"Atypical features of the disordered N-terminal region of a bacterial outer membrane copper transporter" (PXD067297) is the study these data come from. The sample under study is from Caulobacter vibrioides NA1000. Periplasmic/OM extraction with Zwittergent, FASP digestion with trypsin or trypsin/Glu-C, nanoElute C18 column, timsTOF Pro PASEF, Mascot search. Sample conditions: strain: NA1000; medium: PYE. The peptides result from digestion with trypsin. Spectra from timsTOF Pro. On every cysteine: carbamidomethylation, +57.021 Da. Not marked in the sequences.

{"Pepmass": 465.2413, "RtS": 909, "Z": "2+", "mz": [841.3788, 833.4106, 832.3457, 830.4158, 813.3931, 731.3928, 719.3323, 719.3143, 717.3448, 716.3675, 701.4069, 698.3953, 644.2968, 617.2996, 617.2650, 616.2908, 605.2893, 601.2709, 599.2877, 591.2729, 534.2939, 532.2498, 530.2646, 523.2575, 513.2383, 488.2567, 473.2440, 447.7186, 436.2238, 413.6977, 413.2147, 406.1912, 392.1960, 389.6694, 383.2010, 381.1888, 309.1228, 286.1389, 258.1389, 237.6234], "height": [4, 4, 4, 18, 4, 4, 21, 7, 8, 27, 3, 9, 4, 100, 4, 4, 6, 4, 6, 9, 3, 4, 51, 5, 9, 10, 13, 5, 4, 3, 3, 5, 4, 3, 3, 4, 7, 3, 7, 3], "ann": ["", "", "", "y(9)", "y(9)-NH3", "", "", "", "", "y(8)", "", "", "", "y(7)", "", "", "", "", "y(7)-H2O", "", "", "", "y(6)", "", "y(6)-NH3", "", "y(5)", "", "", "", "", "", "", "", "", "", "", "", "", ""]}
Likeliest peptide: VNVSGPGSGR (confidence 99%)
Error: -4.9 ppm | Cleavages seen: 5 of 9 | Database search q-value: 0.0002 | Source protein: Small ribosomal subunit protein uS11 (rpsK, B8H4F7) | Organism: Caulobacter vibrioides | Termini: one end was not made by the enzyme | Stretches of unproven order: P6-R10